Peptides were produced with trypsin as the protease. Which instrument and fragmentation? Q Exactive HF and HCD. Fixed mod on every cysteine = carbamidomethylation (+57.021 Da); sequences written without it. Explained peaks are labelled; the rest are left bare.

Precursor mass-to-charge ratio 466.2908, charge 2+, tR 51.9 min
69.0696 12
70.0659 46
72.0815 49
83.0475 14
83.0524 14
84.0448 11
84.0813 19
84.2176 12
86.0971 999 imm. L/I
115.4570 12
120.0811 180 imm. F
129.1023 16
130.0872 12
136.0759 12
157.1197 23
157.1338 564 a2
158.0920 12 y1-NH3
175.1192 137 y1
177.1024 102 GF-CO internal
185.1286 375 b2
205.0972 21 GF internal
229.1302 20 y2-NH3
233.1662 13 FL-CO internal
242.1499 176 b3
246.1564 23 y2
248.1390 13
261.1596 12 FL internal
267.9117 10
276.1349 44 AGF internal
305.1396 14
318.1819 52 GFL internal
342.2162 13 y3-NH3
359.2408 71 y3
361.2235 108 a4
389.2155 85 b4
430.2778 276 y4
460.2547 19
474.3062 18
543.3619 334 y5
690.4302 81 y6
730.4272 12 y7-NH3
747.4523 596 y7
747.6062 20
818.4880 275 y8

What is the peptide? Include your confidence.
1. LAGFLAIAR	0.99

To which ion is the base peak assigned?
Ion imm. L/I is the peak at m/z 86.0971: the immonium ion of leucine or isoleucine.

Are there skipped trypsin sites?
Missed cleavages: none.